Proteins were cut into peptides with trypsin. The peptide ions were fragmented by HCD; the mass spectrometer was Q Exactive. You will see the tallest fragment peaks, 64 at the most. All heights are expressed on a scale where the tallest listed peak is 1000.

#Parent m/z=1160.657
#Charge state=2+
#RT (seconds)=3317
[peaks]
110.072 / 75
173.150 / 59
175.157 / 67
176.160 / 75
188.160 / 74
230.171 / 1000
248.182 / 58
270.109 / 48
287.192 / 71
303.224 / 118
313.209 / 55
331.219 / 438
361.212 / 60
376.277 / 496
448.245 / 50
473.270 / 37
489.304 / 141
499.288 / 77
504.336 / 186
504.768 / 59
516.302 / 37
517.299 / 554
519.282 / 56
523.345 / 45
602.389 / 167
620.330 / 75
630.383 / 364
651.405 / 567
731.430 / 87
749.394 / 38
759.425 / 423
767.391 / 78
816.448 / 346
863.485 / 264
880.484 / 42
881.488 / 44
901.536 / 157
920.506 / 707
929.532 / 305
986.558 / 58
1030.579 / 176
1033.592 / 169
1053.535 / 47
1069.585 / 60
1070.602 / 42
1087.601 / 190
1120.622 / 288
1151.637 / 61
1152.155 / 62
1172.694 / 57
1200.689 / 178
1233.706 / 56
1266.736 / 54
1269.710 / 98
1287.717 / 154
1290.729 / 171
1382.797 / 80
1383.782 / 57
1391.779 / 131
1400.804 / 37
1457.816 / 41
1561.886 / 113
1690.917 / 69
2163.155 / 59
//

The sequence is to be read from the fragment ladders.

The precursor ion (m/z 1160.657, charge 2+) has a neutral mass of 2319.299 Da.

y series, read from the C-terminus, beginning at water plus a proton (19.018):
y1 376.277: +357.259 = K(+229.16)
y2 504.336: +128.059 = Q
y3 651.405: +147.069 = F
y5 863.485: +212.080 = a gap that may be D + P (this step gives no order)
y6 920.506: +57.021 = G
y7 1033.592: +113.086 = L/I
y8 1120.622: +87.030 = S
y9 1233.706: +113.084 = L/I
y10 1290.729: +57.023 = G
y11 1391.779: +101.050 = T
y13 1561.886: +170.107 = a gap that may be A + V, or G + L/I (this step gives no order)
y14 1690.917: +129.031 = E
Beyond the last y ion, up to the whole peptide (MH+): 629.39 = a stretch that the mass alone does not identify

b series, read from the N-terminus, starting from a proton (1.007):
b1 331.219: +330.212 = T with the terminal +229.16
b2 517.299: +186.080 = W
b3 630.383: +113.084 = L/I
b4 759.425: +129.042 = E
b5 816.448: +57.023 = G
b6 929.532: +113.084 = L/I
b7 1030.579: +101.047 = T
b8 1087.601: +57.022 = G
b9 1200.689: +113.088 = L/I
b10 1287.717: +87.028 = S
b11 1400.804: +113.087 = L/I
b12 1457.816: +57.012 = G

These steps get as far as [TMT6plex]-TWLEGLTGLSLG<212.080>FQK[TMT6plex], leaving the gaps open. Each L may be isoleucine.

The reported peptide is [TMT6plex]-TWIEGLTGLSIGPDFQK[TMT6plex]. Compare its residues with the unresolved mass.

212.080 = PD (calculated 212.080)
The peptide's calculated mass is 2319.288 Da.

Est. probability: 0.99
Marked peaks: 230.171 -> tag ion, 920.506 -> y(6), 651.405 -> y(3), 517.299 -> b(2), 376.277 -> y(1), 331.219 -> b(1), 759.425 -> b(4), 630.383 -> b(3), 816.448 -> b(5), 929.532 -> b(6), 1120.622 -> y(8), 863.485 -> y(5), 1087.601 -> b(8), 504.336 -> y(2), 1200.689 -> b(9), 1030.579 -> b(7), 1290.729 -> y(10), 1033.592 -> y(7), 602.389 -> a(3), 901.536 -> a(6), 1287.717 -> b(10), 489.304 -> a(2), 1391.779 -> y(11), 303.224 -> a(1), 1561.886 -> y(13), 1269.710 -> b(10)-H2O, 731.430 -> a(4), 1382.797 -> b(11)-H2O, 499.288 -> b(2)-H2O, 1690.917 -> y(14), 1069.585 -> b(8)-H2O, 1172.694 -> a(9), 1233.706 -> y(9), 270.109 -> int. GPD, 1457.816 -> b(12), 1400.804 -> b(11)